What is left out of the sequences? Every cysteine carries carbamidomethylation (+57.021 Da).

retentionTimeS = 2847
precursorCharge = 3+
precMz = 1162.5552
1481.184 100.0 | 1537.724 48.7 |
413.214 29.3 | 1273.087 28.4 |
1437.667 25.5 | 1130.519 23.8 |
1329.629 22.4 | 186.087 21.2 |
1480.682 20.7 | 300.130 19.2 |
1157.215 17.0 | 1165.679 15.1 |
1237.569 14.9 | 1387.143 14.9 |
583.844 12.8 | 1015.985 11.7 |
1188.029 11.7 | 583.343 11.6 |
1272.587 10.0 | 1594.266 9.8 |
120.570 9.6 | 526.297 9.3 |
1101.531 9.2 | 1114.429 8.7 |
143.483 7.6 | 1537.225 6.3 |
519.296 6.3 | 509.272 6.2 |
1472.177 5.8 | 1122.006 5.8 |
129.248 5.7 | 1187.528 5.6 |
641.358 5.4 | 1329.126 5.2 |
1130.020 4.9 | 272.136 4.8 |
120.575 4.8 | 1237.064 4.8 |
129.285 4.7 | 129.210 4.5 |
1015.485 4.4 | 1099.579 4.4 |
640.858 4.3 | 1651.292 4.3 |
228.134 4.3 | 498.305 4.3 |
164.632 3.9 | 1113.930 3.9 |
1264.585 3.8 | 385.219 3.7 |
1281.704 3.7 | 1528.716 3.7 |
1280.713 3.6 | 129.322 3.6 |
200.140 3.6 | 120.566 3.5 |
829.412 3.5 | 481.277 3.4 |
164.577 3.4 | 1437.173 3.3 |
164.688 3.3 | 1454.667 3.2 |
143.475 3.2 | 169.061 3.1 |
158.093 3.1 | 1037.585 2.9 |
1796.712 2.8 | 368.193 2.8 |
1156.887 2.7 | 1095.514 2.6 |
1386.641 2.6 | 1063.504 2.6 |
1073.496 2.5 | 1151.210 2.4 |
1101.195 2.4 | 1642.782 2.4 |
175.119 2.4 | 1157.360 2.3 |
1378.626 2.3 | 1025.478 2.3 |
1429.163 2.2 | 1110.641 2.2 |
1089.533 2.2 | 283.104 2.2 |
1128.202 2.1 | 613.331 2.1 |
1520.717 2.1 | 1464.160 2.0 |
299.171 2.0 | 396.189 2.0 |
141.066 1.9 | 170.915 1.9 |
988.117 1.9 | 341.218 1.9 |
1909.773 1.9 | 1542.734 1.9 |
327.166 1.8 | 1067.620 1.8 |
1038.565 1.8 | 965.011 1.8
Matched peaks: 175.119 y1 | 1037.585 y10 | 519.296 y10(2+) | 1165.679 y11 | 583.343 y11(2+) | 1280.713 y12 | 640.858 y12(2+) | 1015.485 y18(2+) | 1130.020 y20(2+) | 1187.528 y21(2+) | 1237.064 y22(2+) | 1272.587 y23(2+) | 1329.126 y24(2+) | 1386.641 y25(2+) | 1437.173 y26(2+) | 1480.682 y27(2+) | 1537.225 y28(2+) | 186.087 b2 | 300.130 b3 | 413.214 b4 | 526.297 b5 | 613.331 b6 | 829.412 b8 | 1472.177 b27(2+) | 385.219 y7-NH3(2+) | 1528.716 y28-NH3(2+) | 169.061 b2-NH3 | 283.104 b3-NH3 | 396.189 b4-NH3 | 509.272 b5-NH3 | 158.093 a2 | 272.136 a3 | 498.305 a5 | 1156.887 precursor-NH3(3+) | 299.171 int ANL | 341.218 int NLI | 583.844 y11(2+) iso1 | 641.358 y12(2+) iso1 | 1188.029 y21(2+) iso1 | 1273.087 y23(2+) iso1
Candidate: NANLISTDIAVDNDVNM[+31.9898]EEDDKPGPSRPATVR
Match confidence: 0.85
Mods: dioxidation on M17
Formula: C142H233N43O57S
Theoretical neutral mass: 3484.6376 Da
Precursor mass error: +1.8 ppm
Matched intensity: 40%
Bond coverage: 17 of 31
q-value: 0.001
Source protein: Condensin complex subunit capg-1 (capg-1, G5EFJ4)
Residues: 1055-1086
Species: Caenorhabditis elegans

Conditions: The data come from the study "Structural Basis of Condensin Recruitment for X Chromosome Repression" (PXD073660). The biological material was derived from Caenorhabditis elegans. The sample: treatment: BS3 cross-linking; dose: 0.5 mM BS3; extract: in-gel trypsin digest of cross-linked bands. Protein cleavage by trypsin. Source instrument: Orbitrap Ascend.